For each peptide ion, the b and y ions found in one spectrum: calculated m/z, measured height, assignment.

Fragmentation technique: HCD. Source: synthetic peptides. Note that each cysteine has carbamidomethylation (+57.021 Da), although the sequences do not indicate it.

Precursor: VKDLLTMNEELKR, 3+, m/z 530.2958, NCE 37
1. 175.119=999 "y1+"
2. 228.171=114 "b2+"
3. 303.214=118 "y2+"
4. 343.198=146 "b3+"
5. 394.717=58 "y6++"
6. 416.298=206 "y3+"
7. 456.282=37 "b4+"
8. 460.237=93 "y7++"
9. 510.761=170 "y8++"
10. 545.341=249 "y4+"
11. 567.303=127 "y9++"
12. 569.366=27 "b5+"
13. 623.845=51 "y10++"
14. 670.413=45 "b6+"
15. 674.383=321 "y5+"
16. 681.358=42 "y11++"
17. 745.406=34 "y12++"
18. 788.426=644 "y6+"
19. 919.467=335 "y7+"
20. 1020.514=549 "y8+"
21. 1133.598=153 "y9+"

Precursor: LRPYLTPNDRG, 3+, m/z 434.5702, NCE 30
1. 232.140=87 "y2+"
2. 270.192=66 "b2+"
3. 279.635=381 "y5++"
4. 322.200=54 "b5++"
5. 330.159=31 "y6++"
6. 347.167=50 "y3+"
7. 367.245=4 "b3+"
8. 372.724=101 "b6++"
9. 461.210=232 "y4+"
10. 530.309=305 "b4+"
11. 558.263=999 "y5+"
12. 643.393=418 "b5+"
13. 659.311=71 "y6+"
14. 744.440=91 "b6+"
15. 772.395=8 "y7+"

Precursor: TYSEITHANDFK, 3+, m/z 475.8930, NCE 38
1. 147.113=516 "y1+"
2. 265.118=120 "b2+"
3. 294.181=999 "y2+"
4. 352.150=16 "b3+"
5. 366.177=120 "y6++"
6. 409.208=73 "y3+"
7. 416.695=91 "b7++"
8. 416.701=91 "y7++"
9. 473.243=36 "y8++"
10. 523.251=221 "y4+"
11. 581.280=33 "y10++"
12. 594.277=448 "b5+"
13. 594.288=448 "y5+"
14. 731.347=273 "y6+"
15. 832.384=320 "b7+"
16. 832.395=320 "y7+"
17. 945.479=92 "y8+"
18. 1074.521=15 "y9+"

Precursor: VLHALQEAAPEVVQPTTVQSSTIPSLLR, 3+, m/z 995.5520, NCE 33
1. 175.119=148 "y1+"
2. 288.203=69 "y2+"
3. 350.219=135 "b3+"
4. 401.287=21 "y3+"
5. 421.256=191 "b4+"
6. 431.743=42 "b8++"
7. 467.261=50 "b9++"
8. 488.319=19 "y4+"
9. 534.340=151 "b5+"
10. 580.309=118 "b11++"
11. 585.372=999 "y5+"
12. 629.843=78 "b12++"
13. 662.398=140 "b6+"
14. 698.456=117 "y6+"
15. 750.425=80 "y14++"
16. 791.441=208 "b7+"
17. 799.504=144 "y7+"
18. 862.478=357 "b8+"
19. 886.536=230 "y8+"
20. 933.515=986 "b9+"
21. 942.515=129 "b18++"
22. 973.568=378 "y9+"
23. 1101.626=368 "y10+"
24. 1159.611=179 "b11+"
25. 1200.695=124 "y11+"
26. 1258.679=119 "b12+"
27. 1301.742=71 "y12+"
28. 1357.747=112 "b13+"
29. 1402.790=70 "y13+"
30. 1485.806=145 "b14+"
31. 1499.843=493 "y14+"
32. 1627.901=43 "y15+"

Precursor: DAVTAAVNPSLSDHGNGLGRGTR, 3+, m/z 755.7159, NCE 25
1. 175.119=21 "y1+"
2. 187.071=289 "b2+"
3. 286.140=225 "b3+"
4. 387.187=127 "b4+"
5. 458.225=67 "b5+"
6. 512.773=90 "y10++"
7. 529.262=112 "b6+"
8. 628.330=48 "b7+"
9. 713.861=43 "y14++"
10. 762.387=459 "y15++"
11. 819.409=493 "y16++"
12. 868.943=560 "y17++"
13. 904.462=758 "y18++"
14. 939.980=681 "y19++"
15. 990.504=999 "y20++"
16. 1040.038=69 "y21++"

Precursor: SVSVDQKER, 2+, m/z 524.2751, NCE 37
1. 175.119=999 "y1+"
2. 187.108=286 "b2+"
3. 274.140=39 "b3+"
4. 304.162=41 "y2+"
5. 338.175=48 "y5++"
6. 432.257=59 "y3+"
7. 560.315=241 "y4+"
8. 675.342=320 "y5+"
9. 774.410=111 "y6+"
10. 861.442=601 "y7+"

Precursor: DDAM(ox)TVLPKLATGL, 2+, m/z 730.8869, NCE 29
1. 132.102=62 "y1+"
2. 189.123=159 "y2+"
3. 231.061=117 "b2+"
4. 290.171=143 "y3+"
5. 302.098=358 "b3+"
6. 361.208=23 "y4+"
7. 449.134=253 "b4+"
8. 474.292=33 "y5+"
9. 550.181=144 "b5+"
10. 550.786=5 "b10++"
11. 580.341=19 "y11++"
12. 602.387=62 "y6+"
13. 615.860=6 "y12++"
14. 649.250=125 "b6+"
15. 673.373=11 "y13++"
16. 699.440=999 "y7+"
17. 762.334=71 "b7+"
18. 812.524=597 "y8+"
19. 911.592=156 "y9+"
20. 1012.640=176 "y10+"
21. 1100.566=23 "b10+"
22. 1159.676=23 "y11+"
23. 1171.603=41 "b11+"
24. 1272.650=10 "b12+"

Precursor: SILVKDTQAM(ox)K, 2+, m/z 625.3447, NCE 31
1. 147.113=127 "y1+"
2. 201.123=893 "b2+"
3. 294.148=154 "y2+"
4. 314.207=999 "b3+"
5. 365.185=129 "y3+"
6. 413.276=126 "b4+"
7. 419.210=224 "y7++"
8. 443.256=8 "b8++"
9. 468.745=215 "y8++"
10. 478.774=23 "b9++"
11. 525.287=592 "y9++"
12. 541.371=7 "b5+"
13. 581.829=59 "y10++"
14. 594.292=221 "y5+"
15. 656.398=98 "b6+"
16. 709.319=449 "y6+"
17. 757.445=52 "b7+"
18. 837.413=783 "y7+"
19. 885.504=49 "b8+"
20. 936.482=467 "y8+"
21. 956.541=70 "b9+"
22. 1049.566=323 "y9+"
23. 1103.577=21 "b10+"

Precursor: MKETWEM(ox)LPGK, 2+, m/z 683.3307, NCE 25
1. 147.113=70 "y1+"
2. 204.134=106 "y2+"
3. 260.143=599 "b2+"
4. 301.187=983 "y3+"
5. 389.185=457 "b3+"
6. 414.271=139 "y4+"
7. 476.699=15 "b7++"
8. 490.233=145 "b4+"
9. 533.241=13 "b8++"
10. 561.307=179 "y5+"
11. 581.767=15 "b9++"
12. 610.278=9 "b10++"
13. 617.810=537 "y10++"
14. 676.312=177 "b5+"
15. 690.349=342 "y6+"
16. 805.355=80 "b6+"
17. 876.428=333 "y7+"
18. 952.390=59 "b7+"
19. 977.476=597 "y8+"
20. 1065.474=410 "b8+"
21. 1106.519=999 "y9+"
22. 1162.527=23 "b9+"
23. 1219.549=42 "b10+"
24. 1234.614=69 "y10+"

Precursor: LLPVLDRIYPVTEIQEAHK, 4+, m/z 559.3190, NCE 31
1. 147.113=150 "y1+"
2. 227.175=649 "b2+"
3. 242.629=14 "y4++"
4. 284.172=240 "y2+"
5. 306.659=42 "y5++"
6. 355.209=228 "y3+"
7. 363.201=183 "y6++"
8. 427.722=85 "y7++"
9. 484.251=322 "y4+"
10. 576.306=296 "y10++"
11. 604.660=153 "y15+++"
12. 612.310=613 "y5+"
13. 637.683=88 "y16+++"
14. 657.838=16 "y11++"
15. 670.034=999 "y17+++"
16. 725.394=487 "y6+"
17. 792.431=113 "y13++"
18. 849.944=100 "y14++"
19. 854.437=381 "y7+"
20. 906.486=709 "y15++"
21. 940.530=68 "b16++"
22. 955.484=760 "y8+"
23. 956.020=211 "y16++"
24. 1151.605=132 "y10+"